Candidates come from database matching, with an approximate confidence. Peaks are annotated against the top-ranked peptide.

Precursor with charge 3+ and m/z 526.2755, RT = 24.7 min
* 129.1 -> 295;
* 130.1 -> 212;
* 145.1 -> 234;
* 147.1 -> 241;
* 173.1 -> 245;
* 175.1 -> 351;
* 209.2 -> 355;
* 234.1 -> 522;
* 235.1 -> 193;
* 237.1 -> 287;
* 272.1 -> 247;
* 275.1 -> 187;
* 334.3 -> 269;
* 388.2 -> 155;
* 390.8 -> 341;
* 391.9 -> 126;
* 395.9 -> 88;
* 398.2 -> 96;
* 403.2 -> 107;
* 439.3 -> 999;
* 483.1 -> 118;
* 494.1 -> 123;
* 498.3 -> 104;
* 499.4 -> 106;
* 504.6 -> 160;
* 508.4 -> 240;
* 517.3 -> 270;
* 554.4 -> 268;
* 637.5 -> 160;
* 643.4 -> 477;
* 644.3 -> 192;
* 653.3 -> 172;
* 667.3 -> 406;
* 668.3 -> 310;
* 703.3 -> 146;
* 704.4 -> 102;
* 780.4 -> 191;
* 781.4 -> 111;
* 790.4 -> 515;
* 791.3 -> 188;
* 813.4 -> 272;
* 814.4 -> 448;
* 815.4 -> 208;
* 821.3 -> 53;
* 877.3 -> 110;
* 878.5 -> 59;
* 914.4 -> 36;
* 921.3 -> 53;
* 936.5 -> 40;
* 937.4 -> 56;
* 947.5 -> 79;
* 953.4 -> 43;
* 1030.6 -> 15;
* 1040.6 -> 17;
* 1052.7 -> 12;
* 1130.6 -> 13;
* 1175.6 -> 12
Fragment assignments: 175.1 = y1 +R; 272.1 = y2 +P; 653.3 = b13²⁺; 643.4 = y6-NH3; 173.1 = a2 or b4²⁺; 644.3 = y6-NH3 13C
Leading candidate: SLSGTPRSMTSLSPR
Est. probability: 40%
Other candidates: something unlisted [60%]

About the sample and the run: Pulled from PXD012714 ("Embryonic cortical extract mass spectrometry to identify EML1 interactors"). Source species: Mus musculus. Sample conditions: strain: Swiss; material: embryonic cerebral cortex lysate; time: embryonic day 13.5; extract: Strep-Tactin pull-down, on-bead tryptic digest. The sample was digested using trypsin. Recorded with HCD fragmentation (instrument: Orbitrap Fusion). The fragment scans are low resolution (about ±0.5 m/z).